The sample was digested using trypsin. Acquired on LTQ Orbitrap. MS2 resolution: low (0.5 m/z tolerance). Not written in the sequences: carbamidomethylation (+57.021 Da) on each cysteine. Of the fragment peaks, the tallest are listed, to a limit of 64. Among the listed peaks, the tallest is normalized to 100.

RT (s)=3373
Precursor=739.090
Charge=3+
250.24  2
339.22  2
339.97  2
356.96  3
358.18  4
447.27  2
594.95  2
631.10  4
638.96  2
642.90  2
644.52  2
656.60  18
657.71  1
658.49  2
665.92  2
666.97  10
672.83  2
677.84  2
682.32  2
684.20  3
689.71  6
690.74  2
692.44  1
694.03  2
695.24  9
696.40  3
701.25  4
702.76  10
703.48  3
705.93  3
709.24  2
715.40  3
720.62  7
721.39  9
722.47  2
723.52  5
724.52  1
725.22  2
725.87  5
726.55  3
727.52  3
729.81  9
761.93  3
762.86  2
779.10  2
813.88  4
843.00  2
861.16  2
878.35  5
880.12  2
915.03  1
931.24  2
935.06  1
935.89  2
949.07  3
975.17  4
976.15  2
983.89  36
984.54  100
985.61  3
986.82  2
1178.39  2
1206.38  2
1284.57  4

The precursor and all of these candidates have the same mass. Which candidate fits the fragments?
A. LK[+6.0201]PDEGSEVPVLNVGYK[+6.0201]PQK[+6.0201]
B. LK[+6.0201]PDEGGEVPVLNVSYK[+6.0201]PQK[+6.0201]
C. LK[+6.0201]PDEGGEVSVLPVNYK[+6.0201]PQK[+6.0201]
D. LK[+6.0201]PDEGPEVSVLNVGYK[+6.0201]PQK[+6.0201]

B, peptide LK[+6.0201]PDEGGEVPVLNVSYK[+6.0201]PQK[+6.0201].

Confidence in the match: 0.99
Fragment ions:
1284.57 → y11
642.90 → y11 2+
813.88 → y15 2+
878.35 → y16 2+ +E
935.89 → y17 2+ +D
984.54 → y18 2+ +P
656.60 → y18 3+
703.48 → b7
761.93 → b15-H2O 2+